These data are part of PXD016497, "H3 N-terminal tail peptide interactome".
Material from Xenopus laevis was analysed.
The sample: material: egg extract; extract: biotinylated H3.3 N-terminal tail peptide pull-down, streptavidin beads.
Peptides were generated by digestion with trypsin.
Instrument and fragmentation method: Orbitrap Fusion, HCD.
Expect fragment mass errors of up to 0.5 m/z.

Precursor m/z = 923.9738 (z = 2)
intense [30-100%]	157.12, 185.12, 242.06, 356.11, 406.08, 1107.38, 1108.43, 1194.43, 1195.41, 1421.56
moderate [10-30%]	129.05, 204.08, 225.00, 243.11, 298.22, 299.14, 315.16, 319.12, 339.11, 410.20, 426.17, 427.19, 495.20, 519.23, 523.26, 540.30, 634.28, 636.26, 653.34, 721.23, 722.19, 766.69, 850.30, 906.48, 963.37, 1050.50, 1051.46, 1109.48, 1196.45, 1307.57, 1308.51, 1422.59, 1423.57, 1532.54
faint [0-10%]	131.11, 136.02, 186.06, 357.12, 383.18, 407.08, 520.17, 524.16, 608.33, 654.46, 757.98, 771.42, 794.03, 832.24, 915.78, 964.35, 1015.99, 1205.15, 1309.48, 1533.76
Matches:
#1 AILQNLSGSLESDISDGK | 0.99
Theoretical neutral mass: 1845.9320 Da; Matched intensity: 67%; Cleavages seen: 15 of 17; Neutral mass: 1845.933 Da; Residues the ladder does not order: A1-I2, G17-K18
Peaks accounted for: {"y12": 1194.43, "y12 M+1": 1195.41, "b2": 185.12, "y4": 406.08, "y11": 1107.38, "y14": 1421.56, "y11 M+1": 1108.43, "a2": 157.12, "y14 M+1": 1422.59, "y2": 204.08, "y7": 721.23, "y13": 1307.57, "b5-NH3": 523.26, "y13 M+1": 1308.51, "y5": 519.23, "y1-H2O": 129.05, "b5": 540.30, "y8": 850.30, "y9": 963.37, "b3": 298.22, "y10": 1050.50, "y7 M+1": 722.19, "y6": 634.28, "b6-NH3": 636.26, "b6": 653.34, "y3": 319.12, "b4": 426.17, "y5 M+1": 520.17, "y4 M+1": 407.08, "y9 M+1": 964.35, "y8-H2O": 832.24, "b5-NH3 M+1": 524.16}